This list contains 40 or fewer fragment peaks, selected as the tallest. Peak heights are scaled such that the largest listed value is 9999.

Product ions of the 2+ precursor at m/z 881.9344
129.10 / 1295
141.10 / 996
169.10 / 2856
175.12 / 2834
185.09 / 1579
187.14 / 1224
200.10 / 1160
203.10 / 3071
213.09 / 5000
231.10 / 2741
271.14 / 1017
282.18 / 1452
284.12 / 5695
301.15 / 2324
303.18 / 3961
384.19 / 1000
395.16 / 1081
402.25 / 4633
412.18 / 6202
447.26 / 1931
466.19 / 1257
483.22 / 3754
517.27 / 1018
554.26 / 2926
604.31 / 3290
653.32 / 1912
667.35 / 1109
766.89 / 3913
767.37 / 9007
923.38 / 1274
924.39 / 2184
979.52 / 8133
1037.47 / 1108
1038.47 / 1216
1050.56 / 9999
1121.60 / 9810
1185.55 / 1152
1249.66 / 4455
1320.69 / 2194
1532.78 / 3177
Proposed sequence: TEPDAQAAVLYSDVGAR, probability 0.99
Modifications: none | Calculated mass: 1761.8533 Da | Error: +0.5 ppm | Intensity explained: 80% | Bonds covered: 12 of 16 | Protein's organism: Myxococcus xanthus | Measured neutral mass: 1761.854 Da
Interpreted peaks: {"175.12": "y1+", "200.10": "AQ internal", "203.10": "a2+", "213.09": "b2-H2O+", "231.10": "b2+", "271.14": "AQA internal", "284.12": "PDA internal", "303.18": "y3+", "402.25": "y4+", "412.18": "PDAQ internal", "447.26": "AVLY internal", "483.22": "PDAQA internal", "517.27": "y5+", "554.26": "PDAQAA internal", "604.31": "y6+", "766.89": "y15++", "767.37": "y7+", "979.52": "y9+", "1050.56": "y10+", "1121.60": "y11+", "1249.66": "y12+", "1320.69": "y13+", "1532.78": "y15+"}

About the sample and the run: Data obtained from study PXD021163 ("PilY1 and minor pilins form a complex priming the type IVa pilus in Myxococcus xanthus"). Material from Myxococcus xanthus DK 1622 was analysed. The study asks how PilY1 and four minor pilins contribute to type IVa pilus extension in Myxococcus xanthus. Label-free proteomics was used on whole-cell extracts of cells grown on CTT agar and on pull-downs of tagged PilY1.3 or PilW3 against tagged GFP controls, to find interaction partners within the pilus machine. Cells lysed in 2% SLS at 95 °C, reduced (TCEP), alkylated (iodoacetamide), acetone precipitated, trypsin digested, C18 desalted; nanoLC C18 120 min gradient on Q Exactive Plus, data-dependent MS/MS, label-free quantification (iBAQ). Experimental condition: strain: DK1622 derivative. Protease: trypsin.